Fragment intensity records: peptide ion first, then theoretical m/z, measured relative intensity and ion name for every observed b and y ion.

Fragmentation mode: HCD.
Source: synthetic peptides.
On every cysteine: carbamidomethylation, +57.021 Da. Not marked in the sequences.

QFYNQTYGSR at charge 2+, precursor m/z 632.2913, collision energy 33
988.448 = 100 "y8"
825.385 = 64 "y7"
583.283 = 54 "y5"
276.134 = 46 "b2"
711.342 = 38 "y6"
482.236 = 37 "y4"
319.172 = 27 "y3"
175.119 = 15 "y1"
1135.517 = 14 "y9"
262.151 = 8 "y2"
439.198 = 6 "b3"
553.241 = 2 "b4"
1089.464 = 1 "b9"

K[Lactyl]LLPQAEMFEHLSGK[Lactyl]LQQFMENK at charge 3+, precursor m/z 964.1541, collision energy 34
314.207 = 100 "b2"
427.292 = 79 "b3"
147.113 = 27 "y1"
261.156 = 26 "y2"
521.239 = 18 "y4"
668.307 = 17 "y5"
1631.821 = 16 "y13"
1037.508 = 15 "y8"
1381.678 = 15 "y11"
1232.585 = 15 "y20 2+"
390.198 = 13 "y3"
796.366 = 11 "y6"
1294.646 = 11 "y10"

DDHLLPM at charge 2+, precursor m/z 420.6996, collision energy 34
368.120 = 100 "b3"
247.111 = 65 "y2"
481.204 = 54 "b4"
594.288 = 21 "b5"
150.058 = 3 "y1"

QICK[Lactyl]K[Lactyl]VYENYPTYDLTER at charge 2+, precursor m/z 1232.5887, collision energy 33
1563.696 = 100 "y12"
994.484 = 86 "y8"
175.119 = 53 "y1"
1662.765 = 43 "y13"
1271.590 = 40 "y10"
518.293 = 40 "y4"
1400.633 = 28 "y11"
1157.547 = 23 "y9"
405.209 = 16 "y3"
1862.881 = 13 "y14"
242.150 = 12 "b2"
633.320 = 9 "y5"
304.162 = 7 "y2"

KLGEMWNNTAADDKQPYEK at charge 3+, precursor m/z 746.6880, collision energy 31
747.347 = 100 "y13 2+"
536.271 = 6 "y4"
276.155 = 3 "y2"
1164.553 = 2 "y10"
690.326 = 2 "y12 2+"
1022.479 = 2 "y8"
547.262 = 2 "y9 2+"
487.232 = 2 "b8 2+"
1093.516 = 2 "y9"
559.291 = 2 "b5"
745.370 = 2 "b6"
840.387 = 1 "y14 2+"
454.230 = 1 "y7 2+"
537.755 = 1 "b9 2+"
859.413 = 1 "b7"
147.113 = 1 "y1"
633.304 = 1 "y11 2+"
664.330 = 1 "y5"
973.456 = 1 "b8"
998.939 = 1 "y17 2+"
1145.541 = 1 "b10"
582.780 = 1 "y10 2+"
1265.601 = 1 "y11"
573.274 = 1 "b10 2+"
907.452 = 1 "y7"
299.208 = 1 "b3"
428.250 = 1 "b4"
1446.632 = 1 "b13"

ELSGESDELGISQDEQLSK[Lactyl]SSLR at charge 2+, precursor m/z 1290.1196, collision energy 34
1449.718 = 100 "y12"
749.415 = 69 "y6"
1619.823 = 48 "y14"
175.119 = 45 "y1"
462.267 = 40 "y4"
1234.627 = 35 "y10"
862.499 = 33 "y7"
990.558 = 29 "y8"
1362.686 = 28 "y11"
1119.600 = 28 "y9"
375.235 = 22 "y3"
662.383 = 19 "y5"
1562.802 = 15 "y13"
718.289 = 14 "b7"
847.332 = 13 "b8"
243.134 = 12 "b2"
288.203 = 12 "y2"
387.187 = 8 "b4"
1732.908 = 8 "y15"
330.166 = 8 "b3"
603.262 = 7 "b6"
1032.508 = 6 "y18 2+"

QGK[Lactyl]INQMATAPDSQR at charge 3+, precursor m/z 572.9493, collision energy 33
186.087 = 100 "b2"
175.119 = 66 "y1"
766.380 = 58 "y13 2+"
390.210 = 51 "y3"
609.780 = 21 "y11 2+"
707.835 = 18 "b13 2+"
794.891 = 18 "y14 2+"
771.865 = 14 "b14 2+"
505.237 = 11 "y4"
303.178 = 8 "y2"
666.322 = 6 "y12 2+"